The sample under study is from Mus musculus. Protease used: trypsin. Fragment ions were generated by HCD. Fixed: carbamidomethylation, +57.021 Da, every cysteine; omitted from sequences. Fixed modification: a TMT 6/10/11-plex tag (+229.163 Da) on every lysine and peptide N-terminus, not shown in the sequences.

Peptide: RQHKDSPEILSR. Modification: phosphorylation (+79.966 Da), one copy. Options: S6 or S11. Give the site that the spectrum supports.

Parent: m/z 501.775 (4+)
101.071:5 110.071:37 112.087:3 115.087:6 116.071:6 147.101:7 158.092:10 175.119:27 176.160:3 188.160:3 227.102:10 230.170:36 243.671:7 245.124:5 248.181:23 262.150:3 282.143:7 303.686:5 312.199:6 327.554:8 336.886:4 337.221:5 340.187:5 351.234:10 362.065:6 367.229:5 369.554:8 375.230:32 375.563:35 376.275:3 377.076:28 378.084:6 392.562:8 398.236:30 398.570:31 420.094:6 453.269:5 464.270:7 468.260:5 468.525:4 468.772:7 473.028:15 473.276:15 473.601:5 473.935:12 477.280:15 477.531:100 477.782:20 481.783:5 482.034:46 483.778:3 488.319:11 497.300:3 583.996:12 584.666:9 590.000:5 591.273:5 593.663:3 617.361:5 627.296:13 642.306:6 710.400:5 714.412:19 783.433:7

Modification site S6, peptide RQHKDS(ph)PEILSR. ion(s): y4 at 488.319, y5 at 617.361 and y6 at 714.412 | fits: S6 | does not fit: S11.

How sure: 0.99
Assignments: immonium Q 101.07; immonium H 110.07; immonium R-NH3 112.09; y1-NH3 158.09; y1 175.12; whole tag 230.17; y2-NH3 245.12; y2 262.15; b4(3+) 336.89; b4(3+) iso1 337.22; PEI internal 340.19; y3 375.23; PEIL internal 453.27; precursor-H3PO4(4+) 477.28; y4 488.32; b2-NH3 497.30; y5 617.36; y6 714.41; y7-H3PO4 783.43